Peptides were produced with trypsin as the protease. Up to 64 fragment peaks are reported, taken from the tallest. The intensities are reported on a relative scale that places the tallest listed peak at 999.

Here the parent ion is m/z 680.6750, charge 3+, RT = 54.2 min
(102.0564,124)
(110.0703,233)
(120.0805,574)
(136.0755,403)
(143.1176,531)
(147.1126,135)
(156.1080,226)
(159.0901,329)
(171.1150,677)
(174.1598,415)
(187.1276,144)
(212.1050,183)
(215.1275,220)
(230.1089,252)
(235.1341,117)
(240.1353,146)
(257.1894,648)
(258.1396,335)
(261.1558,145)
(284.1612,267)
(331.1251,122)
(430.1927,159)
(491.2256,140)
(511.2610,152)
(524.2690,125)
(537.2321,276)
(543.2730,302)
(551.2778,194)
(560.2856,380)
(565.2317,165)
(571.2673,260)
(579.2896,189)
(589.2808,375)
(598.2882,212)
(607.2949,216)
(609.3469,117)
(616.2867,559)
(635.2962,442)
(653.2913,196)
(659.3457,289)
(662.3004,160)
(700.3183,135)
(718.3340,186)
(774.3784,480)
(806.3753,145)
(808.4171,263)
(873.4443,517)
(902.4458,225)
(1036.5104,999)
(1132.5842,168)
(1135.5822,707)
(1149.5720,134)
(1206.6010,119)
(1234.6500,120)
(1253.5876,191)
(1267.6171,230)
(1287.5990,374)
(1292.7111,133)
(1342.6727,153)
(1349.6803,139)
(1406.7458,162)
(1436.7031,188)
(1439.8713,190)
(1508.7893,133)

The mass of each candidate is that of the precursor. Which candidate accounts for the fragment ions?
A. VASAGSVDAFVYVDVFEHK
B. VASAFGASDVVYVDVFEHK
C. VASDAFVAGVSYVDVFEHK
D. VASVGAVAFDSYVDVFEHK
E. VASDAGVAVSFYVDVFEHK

B

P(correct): 99%
Fragment assignments: 147.11 -> y1 +K; 560.29 -> y4 +FEH; 659.35 -> y5 +V; 774.38 -> y6 +D; 873.44 -> y7 +V; 1036.51 -> y8 +Y; 1135.58 -> y9 +V; 1234.65 -> y10 +V; 1349.68 -> y11 +D; 1436.70 -> y12 +S; 171.12 -> b2 +VA; 806.38 -> b9; 240.14 -> b3-H2O; 1149.57 -> b12-H2O; 143.12 -> a2; 331.13 -> internal-GASD; 102.06 -> imm(E); 110.07 -> imm(H); 120.08 -> imm(F); 136.08 -> imm(Y)